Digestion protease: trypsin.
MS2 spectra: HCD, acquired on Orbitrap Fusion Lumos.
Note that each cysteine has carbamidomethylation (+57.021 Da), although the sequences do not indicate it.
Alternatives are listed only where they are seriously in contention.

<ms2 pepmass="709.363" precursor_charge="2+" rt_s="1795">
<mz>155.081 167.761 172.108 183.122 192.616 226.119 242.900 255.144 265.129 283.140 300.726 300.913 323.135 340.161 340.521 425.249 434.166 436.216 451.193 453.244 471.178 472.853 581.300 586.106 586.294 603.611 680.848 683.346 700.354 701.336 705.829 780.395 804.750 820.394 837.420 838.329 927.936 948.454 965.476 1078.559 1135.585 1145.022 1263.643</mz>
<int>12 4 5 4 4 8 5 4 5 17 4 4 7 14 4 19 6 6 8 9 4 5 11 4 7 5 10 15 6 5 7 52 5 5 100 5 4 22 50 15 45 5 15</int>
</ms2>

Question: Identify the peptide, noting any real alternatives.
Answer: GPQGLQGPPGPAGER - very strong

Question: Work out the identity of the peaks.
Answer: 837.420: y9; 780.395: y8; 965.476: y10; 1135.585: y12; 948.454: y10-NH3; 425.249: a5; 283.140: b3; 1263.643: y13; 683.346: y7; 1078.559: y11; 340.161: b4; 155.081: b2; 581.300: b6; 680.848: y14++; 453.244: b5; 226.119: PQ internal; 586.294: y6; 323.135: b4-NH3; 436.216: b5-NH3; 700.354: precursor-H2O++; 820.394: y9-NH3; 265.129: b3-H2O; 255.144: a3

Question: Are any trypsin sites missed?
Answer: None were missed.